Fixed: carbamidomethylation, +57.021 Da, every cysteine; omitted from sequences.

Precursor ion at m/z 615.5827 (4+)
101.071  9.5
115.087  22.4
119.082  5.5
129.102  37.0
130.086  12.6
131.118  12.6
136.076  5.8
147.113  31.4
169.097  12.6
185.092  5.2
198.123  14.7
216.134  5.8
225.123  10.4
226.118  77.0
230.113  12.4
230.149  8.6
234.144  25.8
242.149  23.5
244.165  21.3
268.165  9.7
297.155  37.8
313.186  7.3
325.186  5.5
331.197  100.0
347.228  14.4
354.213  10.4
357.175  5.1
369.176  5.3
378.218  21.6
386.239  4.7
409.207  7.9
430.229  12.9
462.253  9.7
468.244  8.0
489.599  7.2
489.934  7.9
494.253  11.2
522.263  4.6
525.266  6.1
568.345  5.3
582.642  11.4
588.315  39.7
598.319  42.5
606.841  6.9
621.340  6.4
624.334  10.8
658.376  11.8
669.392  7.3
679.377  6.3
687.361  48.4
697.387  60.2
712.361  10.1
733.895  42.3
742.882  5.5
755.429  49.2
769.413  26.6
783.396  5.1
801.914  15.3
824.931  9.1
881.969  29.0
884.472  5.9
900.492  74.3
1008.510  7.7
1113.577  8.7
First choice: TKAEPAVPQAPQKTQEPPVDLSK
Confidence in the match: near certain, 99%
PTMs: none; Molecular formula: C108H179N29O36; Bonds covered: 15 of 22; Protein: Myosin light chain 6B (MYL6B, P14649); Species: Homo sapiens; Measured neutral mass: 2458.302 Da
What each peak is: [(147.113, "y1"), (234.144, "y2"), (347.228, "y3"), (462.253, "y4"), (658.376, "y6"), (755.429, "y7"), (378.218, "y7(2+)"), (884.472, "y8"), (1113.577, "y10"), (621.340, "y11(2+)"), (733.895, "y13(2+)"), (489.599, "y13(3+)"), (769.413, "y14(2+)"), (881.969, "y16(2+)"), (588.315, "y16(3+)"), (230.149, "b2"), (430.229, "b4"), (598.319, "b6"), (697.387, "b7"), (129.102, "y1-18"), (130.086, "y1-17"), (216.134, "y2-18"), (824.931, "y15-17(2+)"), (679.377, "b7-18"), (669.392, "a7"), (169.097, "int PA"), (198.123, "int PQ-28"), (226.118, "int PQ"), (230.113, "int TQ"), (268.165, "int PAV"), (297.155, "int PQA"), (325.186, "int VPQ"), (354.213, "int PQK"), (369.176, "int AEPA"), (409.207, "int PPVD"), (522.263, "int PQAPQ"), (712.361, "int PQKTQE"), (101.071, "imm Q"), (489.934, "y13(3+) isotope")]

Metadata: The sample material stems from Homo sapiens. The peptides come from proteins digested with trypsin. Frag. method: HCD.